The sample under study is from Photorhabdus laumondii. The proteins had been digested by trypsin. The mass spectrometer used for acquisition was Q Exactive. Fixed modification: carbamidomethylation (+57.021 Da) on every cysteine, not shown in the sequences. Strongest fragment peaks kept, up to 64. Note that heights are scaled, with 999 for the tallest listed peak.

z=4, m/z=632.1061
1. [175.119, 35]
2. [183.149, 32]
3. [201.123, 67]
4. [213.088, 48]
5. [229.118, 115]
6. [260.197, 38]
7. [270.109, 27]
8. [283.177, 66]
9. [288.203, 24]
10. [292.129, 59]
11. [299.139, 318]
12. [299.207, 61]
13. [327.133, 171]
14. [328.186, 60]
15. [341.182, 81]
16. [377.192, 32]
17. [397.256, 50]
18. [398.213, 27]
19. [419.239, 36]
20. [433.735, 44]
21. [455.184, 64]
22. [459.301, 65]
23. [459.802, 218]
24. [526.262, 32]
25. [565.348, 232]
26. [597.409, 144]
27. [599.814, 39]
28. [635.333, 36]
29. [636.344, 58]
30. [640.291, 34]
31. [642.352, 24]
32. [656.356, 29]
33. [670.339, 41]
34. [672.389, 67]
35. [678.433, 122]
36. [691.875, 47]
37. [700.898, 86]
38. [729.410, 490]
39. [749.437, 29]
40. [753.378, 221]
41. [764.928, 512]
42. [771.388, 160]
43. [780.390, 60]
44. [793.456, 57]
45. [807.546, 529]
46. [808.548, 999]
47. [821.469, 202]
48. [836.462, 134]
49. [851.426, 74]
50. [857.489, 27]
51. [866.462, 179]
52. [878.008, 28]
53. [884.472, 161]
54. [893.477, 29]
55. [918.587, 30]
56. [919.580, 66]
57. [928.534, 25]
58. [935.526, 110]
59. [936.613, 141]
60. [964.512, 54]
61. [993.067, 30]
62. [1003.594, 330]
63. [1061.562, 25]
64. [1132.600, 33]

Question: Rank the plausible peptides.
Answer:
#1 LGIEEGATLLAGGPDKPIDLPAHLK (confidence 99%)

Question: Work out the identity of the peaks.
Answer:
* 213.088 = int PD
* 260.197 = y2
* 270.109 = int GPD
* 283.177 = y5++
* 327.133 = int GGPD
* 341.182 = int PDK
* 397.256 = y3
* 419.239 = int LPAH
* 565.348 = y5
* 642.352 = a7
* 670.339 = b7
* 672.389 = y12++
* 678.433 = y6
* 700.898 = y13++
* 729.410 = y14++
* 753.378 = b8-H2O
* 764.928 = y15++
* 771.388 = b8
* 793.456 = y7
* 821.469 = y16++
* 866.462 = b9-H2O
* 878.008 = y17++
* 884.472 = b9
* 928.534 = y18++
* 1003.594 = y9
Further peaks fit a co-eluting peptide: DLVVSLAYQVR (2+, m/z 631.86): y1 175.119, b2 229.118, b3 328.186, y5 636.344, y6 749.437, y7 836.462, y8 935.526